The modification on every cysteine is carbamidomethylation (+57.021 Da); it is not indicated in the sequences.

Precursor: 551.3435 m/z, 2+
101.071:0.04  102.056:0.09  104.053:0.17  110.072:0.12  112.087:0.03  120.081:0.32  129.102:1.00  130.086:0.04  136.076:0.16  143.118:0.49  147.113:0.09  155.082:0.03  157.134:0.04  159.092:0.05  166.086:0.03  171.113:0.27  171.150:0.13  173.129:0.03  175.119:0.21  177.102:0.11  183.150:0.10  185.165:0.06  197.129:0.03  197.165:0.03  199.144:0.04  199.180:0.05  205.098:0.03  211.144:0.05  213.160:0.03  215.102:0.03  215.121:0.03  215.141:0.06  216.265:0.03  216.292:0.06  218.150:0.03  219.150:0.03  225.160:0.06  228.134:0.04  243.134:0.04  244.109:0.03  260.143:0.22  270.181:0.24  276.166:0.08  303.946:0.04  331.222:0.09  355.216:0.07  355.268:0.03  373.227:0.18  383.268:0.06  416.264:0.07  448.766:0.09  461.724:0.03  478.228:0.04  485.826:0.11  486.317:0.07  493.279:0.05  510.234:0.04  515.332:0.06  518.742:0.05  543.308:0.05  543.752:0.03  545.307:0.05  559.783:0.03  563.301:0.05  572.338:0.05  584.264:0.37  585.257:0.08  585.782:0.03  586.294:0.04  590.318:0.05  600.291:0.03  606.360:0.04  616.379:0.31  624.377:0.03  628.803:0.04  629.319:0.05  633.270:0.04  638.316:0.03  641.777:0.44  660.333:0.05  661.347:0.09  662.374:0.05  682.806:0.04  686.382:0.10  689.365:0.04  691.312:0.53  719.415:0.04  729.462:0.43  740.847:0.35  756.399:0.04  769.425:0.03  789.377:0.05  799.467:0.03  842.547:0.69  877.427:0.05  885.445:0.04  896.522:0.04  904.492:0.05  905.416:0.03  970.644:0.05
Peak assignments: 101.071 (immonium Q); 104.053 (immonium M); 112.087 (immonium R-NH3); 175.119 (y1+); 260.143 (b2+); 355.216 (b3-H2O+); 373.227 (b3+); 416.264 (y3+); 485.826 (y8++); 486.317 (b4+); 515.332 (y4+); 616.379 (y5+); 729.462 (y6+); 842.547 (y7+); 970.644 (y8+)
Peptide call: MKLLTVQLR (very strong)
Mods: none; Mass error: -1.4 ppm; Intensity explained: 26%; Cleavages seen: 7 of 8; Protein match: Apoptosis-associated speck-like protein containing a CARD (Pycard, Q9EPB4); Neutral mass: 1100.672 Da

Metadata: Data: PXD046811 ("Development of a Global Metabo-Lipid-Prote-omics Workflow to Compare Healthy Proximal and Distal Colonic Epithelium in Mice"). The analysed material came from Mus musculus. Recorded for this sample: genotype: wild type; health: healthy. Protease: trypsin. Recorded with HCD fragmentation (instrument: Q Exactive HF-X).